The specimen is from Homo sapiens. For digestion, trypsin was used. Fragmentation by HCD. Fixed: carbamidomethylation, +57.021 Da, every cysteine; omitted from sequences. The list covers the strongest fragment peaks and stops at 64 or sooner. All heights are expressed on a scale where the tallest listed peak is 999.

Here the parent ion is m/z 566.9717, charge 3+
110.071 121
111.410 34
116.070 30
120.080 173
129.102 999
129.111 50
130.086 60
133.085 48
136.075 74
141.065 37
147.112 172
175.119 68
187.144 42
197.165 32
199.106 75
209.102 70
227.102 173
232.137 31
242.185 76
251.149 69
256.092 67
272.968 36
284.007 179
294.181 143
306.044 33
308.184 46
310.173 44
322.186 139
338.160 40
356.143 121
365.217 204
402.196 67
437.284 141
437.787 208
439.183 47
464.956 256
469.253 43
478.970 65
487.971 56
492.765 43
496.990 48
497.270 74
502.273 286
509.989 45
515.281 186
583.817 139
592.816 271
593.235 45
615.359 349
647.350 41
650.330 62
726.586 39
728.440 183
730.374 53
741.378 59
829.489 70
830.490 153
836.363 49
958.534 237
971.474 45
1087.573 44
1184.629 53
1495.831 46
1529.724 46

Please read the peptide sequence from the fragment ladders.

The 3+ precursor at m/z 566.9717 corresponds to a neutral mass of 1697.893 Da.

y ions, from the C-terminus, starting at water plus a proton (19.018):
y1 147.112: +128.094 = K
y2 294.181: +147.069 = F
y3 365.217: +71.036 = A
y4 502.273: +137.056 = H
y5 615.359: +113.086 = L/I
y6 728.440: +113.081 = L/I
y7 829.489: +101.049 = T
y8 958.534: +129.045 = E
y9 1087.573: +129.039 = E
y10 1184.629: +97.056 = P
Difference between MH+ and the last y ion: 514.27 = a gap (residues unknown)

The b-ion series, read from the N-terminus, with a start of 1.007 (one proton):
b2 242.185: +241.178 = a gap that could be K + L/I
b(n) 515.281: +273.096 = a gap that could be C(+57.02) + L/I, or S + W
b(n) 741.378: +226.097 = a gap that could be E + P

That gives (241.178 Da)(273.096 Da)PEETLLHAFK; these steps do not settle the rest. I and L are not distinguished.

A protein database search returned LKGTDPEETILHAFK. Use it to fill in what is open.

LK weighs 241.179, for the gap of 241.178.
GTD weighs 273.096, for the gap of 273.096.
Total: 1697.899 Da calculated, 1697.893 Da from the precursor.

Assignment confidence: 0.99
Marked peaks:
y1: 147.112
y2: 294.181
y3: 365.217
y4: 502.273
y5: 615.359
y5^2+: 308.184
y6: 728.440
y7: 829.489
y8: 958.534
y9: 1087.573
y10: 1184.629
y10^2+: 592.816
y11^2+: 650.330
b2: 242.185
b5: 515.281
b7: 741.378
y1-H2O: 129.102
y1-NH3: 130.086
y10-H2O^2+: 583.817
b5-H2O: 497.270
PE-CO internal: 199.106
HA internal: 209.102
PE internal: 227.102
LH internal: 251.149
LHA internal: 322.186
PEE internal: 356.143
KGTD internal: 402.196
LHAF internal: 469.253
imm(H): 110.071
imm(F): 120.080